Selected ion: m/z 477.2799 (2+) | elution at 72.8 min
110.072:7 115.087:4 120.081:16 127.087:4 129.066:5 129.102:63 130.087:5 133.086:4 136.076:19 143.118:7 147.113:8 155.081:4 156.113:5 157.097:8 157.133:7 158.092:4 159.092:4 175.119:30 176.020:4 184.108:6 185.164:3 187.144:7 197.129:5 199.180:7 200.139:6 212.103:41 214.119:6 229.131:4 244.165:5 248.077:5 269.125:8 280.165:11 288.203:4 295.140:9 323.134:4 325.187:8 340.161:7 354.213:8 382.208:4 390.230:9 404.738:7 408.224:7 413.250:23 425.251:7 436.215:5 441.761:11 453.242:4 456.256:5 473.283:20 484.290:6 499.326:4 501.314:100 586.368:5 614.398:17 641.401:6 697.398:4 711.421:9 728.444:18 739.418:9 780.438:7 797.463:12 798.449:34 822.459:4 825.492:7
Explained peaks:
mz,ion
175.119,y(1)
501.314,y(4)
614.398,y(5)
728.444,y(6)
825.492,y(7)
413.250,y(7) 2+
441.761,y(8) 2+
129.066,b(2)
340.161,b(4)
453.242,b(5)
158.092,y(1)-NH3
484.290,y(4)-NH3
711.421,y(6)-NH3
404.738,y(7)-NH3 2+
323.134,b(4)-NH3
436.215,b(5)-NH3
425.251,a(5)
269.125,int(GPN)
325.187,int(PNI)
382.208,int(GPNI)
Peptide: AGPNIPTKR (99%)
Chemical formula: C41H72N14O12; Mass error: -0.2 ppm; Matched intensity: 40%; Measured neutral mass: 952.545 Da

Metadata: The sample was prepared from Tenebrio molitor. Conditions of this sample: material: ovary; time: 1 days post-eclosion. The proteins were cleaved with trypsin. The mass spectrometer used was Q Exactive HF, with HCD as the fragmentation method.